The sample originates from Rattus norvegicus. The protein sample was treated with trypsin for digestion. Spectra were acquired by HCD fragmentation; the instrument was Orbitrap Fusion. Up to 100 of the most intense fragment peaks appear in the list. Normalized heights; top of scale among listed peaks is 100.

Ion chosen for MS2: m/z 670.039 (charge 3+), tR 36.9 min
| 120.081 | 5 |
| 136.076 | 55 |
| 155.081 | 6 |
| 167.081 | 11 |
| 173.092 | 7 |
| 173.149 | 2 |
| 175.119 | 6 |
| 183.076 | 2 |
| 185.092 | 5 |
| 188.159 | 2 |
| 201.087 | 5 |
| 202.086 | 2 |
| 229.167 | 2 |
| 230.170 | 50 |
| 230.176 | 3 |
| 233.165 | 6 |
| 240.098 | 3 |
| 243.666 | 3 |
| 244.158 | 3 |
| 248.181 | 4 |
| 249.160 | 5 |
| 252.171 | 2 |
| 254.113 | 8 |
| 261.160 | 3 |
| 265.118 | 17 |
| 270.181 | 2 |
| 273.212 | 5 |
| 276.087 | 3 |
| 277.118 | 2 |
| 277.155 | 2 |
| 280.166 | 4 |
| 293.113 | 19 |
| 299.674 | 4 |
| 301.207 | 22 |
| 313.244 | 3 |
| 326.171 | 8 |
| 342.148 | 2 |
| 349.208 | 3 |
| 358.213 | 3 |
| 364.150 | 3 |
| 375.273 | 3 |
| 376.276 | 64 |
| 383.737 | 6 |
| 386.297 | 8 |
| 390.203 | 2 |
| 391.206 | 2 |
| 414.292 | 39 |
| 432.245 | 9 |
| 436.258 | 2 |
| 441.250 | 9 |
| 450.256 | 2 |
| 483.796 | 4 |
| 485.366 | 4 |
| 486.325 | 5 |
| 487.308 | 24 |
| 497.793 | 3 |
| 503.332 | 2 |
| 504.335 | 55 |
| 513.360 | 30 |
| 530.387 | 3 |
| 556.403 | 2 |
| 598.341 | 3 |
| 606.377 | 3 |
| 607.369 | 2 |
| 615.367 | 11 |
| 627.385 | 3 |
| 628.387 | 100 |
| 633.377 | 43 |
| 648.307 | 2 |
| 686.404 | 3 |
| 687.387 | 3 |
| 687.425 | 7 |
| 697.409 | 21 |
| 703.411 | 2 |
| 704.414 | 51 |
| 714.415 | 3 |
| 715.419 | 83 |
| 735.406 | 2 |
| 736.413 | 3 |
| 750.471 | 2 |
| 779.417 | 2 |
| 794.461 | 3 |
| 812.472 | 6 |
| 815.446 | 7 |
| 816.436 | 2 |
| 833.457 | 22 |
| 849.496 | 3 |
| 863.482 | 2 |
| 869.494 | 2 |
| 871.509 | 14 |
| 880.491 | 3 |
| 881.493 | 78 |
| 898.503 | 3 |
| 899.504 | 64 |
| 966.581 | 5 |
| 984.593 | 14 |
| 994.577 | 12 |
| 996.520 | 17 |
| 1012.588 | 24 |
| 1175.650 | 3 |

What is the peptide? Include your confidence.
#1 (+229.16)-AIVDSPSIYEAEQK(+229.16): 0.99

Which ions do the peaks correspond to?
[(628.387, "b4+"), (715.419, "b5+"), (881.493, "b7-H2O+"), (899.504, "b7+"), (376.276, "y1+"), (136.076, "immonium Y"), (504.335, "y2+"), (704.414, "y4+"), (230.170, "intact tag"), (633.377, "y3+"), (414.292, "b2+"), (513.360, "b3+"), (1012.588, "b8+"), (487.308, "y2-NH3+"), (301.207, "b1+"), (833.457, "y5+"), (697.409, "b5-H2O+"), (293.113, "internal YE"), (265.118, "internal YE-CO"), (996.520, "y6+"), (871.509, "a7+"), (984.593, "a8+"), (994.577, "b8-H2O+"), (167.081, "internal SP-H2O"), (615.367, "y3-H2O+"), (386.297, "a2+"), (815.446, "y5-H2O+"), (687.425, "a5+"), (173.092, "internal EA-CO"), (812.472, "b6+"), (486.325, "y2-H2O+"), (185.092, "internal SP"), (249.160, "internal IY-CO"), (273.212, "a1+"), (201.087, "internal EA"), (485.366, "a3+"), (244.158, "y2-NH3++"), (364.150, "internal YEA"), (687.387, "y4-NH3+"), (794.461, "b6-H2O+"), (686.404, "y4-H2O+"), (1175.650, "b9+"), (277.155, "internal IY"), (183.076, "internal EA-H2O"), (816.436, "y5-NH3+")]